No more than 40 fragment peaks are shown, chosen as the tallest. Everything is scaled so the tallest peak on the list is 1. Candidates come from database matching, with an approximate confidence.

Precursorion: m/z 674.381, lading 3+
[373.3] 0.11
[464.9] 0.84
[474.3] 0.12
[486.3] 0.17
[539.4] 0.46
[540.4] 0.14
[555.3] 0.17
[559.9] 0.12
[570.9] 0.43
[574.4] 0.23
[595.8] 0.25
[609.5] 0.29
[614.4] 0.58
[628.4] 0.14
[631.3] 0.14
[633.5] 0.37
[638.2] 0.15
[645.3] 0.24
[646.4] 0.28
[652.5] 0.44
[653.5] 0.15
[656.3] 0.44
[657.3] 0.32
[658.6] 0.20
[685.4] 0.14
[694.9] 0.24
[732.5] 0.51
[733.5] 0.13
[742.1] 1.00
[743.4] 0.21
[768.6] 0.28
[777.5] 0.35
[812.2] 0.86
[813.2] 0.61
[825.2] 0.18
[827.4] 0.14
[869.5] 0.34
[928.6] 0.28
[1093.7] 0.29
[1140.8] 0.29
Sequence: GLLIAAINDPDPVVFLEPK, probability 0.99
Modified residues: none
Monoisotopic mass: 2020.1245 Da
Species: Mesomycoplasma hyopneumoniae
Measured neutral mass: 2020.121 Da
Fragment annotation:
373.3 y3
464.9 y8²⁺
486.3 y4
539.4 b6
540.4 b6 iso1
570.9 y10²⁺
595.8 b12²⁺
628.4 y11²⁺
633.5 y5
645.3 b13²⁺
652.5 b7
653.5 b7 iso1
685.4 y12²⁺
694.9 b14²⁺
732.5 y6
733.5 y6 iso1
742.1 y13²⁺
768.6 b15²⁺ or y14-H2O²⁺
777.5 y14²⁺
825.2 b16²⁺
869.5 y16²⁺
928.6 y8
1093.7 b11
1140.8 y10

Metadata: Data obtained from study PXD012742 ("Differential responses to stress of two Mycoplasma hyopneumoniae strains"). Species in the dataset: Mesomycoplasma hyopneumoniae J and Mesomycoplasma hyopneumoniae 7448. Recorded for this sample: strain: 7448; treatment: control (no stress). Proteins were digested with trypsin. Instrument used: LTQ Orbitrap Elite. Fragmentation used: CID. MS2 resolution: low (0.5 m/z tolerance).